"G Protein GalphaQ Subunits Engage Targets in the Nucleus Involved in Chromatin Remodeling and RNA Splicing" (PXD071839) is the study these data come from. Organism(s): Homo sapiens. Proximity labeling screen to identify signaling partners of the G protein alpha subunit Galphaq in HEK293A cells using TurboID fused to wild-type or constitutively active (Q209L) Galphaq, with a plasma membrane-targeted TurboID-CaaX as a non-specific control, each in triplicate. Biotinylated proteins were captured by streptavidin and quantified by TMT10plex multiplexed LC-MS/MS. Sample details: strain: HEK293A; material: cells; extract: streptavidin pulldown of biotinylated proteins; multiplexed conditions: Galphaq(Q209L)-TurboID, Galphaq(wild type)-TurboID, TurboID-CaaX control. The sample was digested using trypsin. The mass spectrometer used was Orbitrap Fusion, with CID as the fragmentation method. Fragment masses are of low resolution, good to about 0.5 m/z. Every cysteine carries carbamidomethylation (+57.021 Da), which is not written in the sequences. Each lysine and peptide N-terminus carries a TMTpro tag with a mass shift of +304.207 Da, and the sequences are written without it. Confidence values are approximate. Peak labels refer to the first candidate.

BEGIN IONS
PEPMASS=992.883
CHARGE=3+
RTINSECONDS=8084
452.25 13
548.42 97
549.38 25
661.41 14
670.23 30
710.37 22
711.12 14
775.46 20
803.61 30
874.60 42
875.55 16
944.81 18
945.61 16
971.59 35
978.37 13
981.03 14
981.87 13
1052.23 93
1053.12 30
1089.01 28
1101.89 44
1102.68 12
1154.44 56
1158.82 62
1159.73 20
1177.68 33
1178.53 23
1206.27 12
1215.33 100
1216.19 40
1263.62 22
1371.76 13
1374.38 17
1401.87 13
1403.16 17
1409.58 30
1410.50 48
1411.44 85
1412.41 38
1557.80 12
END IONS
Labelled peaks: 548.42 = y2 +PK; 661.41 = y3 +L; 775.46 = y4 +N; 874.60 = y5 +V; 1371.76 = y10; 1557.80 = y12 +GE; 452.25 = b1 +F; 710.37 = b7++; 803.61 = b9++ +GE; 944.81 = b12++ +GPE; 1052.23 = b14++ +VD; 1101.89 = b15++ +V; 1158.82 = b16++ +N; 1215.33 = b17++ +L; 1401.87 = b7-H2O; 1206.27 = b17-H2O++; 1263.62 = b18++ or y18++; 549.38 = y2 isotope; 875.55 = y5 isotope
Peptide: FSM(ox)PGFKGEGPEVDVNLPK - strong; alternatively FSMP(ox)GFKGEGPEVDVNLPK - very weak
Matched intensity: 52%
Source protein: Neuroblast differentiation-associated protein AHNAK (AHNAK, Q09666)
Organism: Homo sapiens
Order not shown by the fragments: S2-K7, G8-E9, G10-E12, V13-D14, P18-K19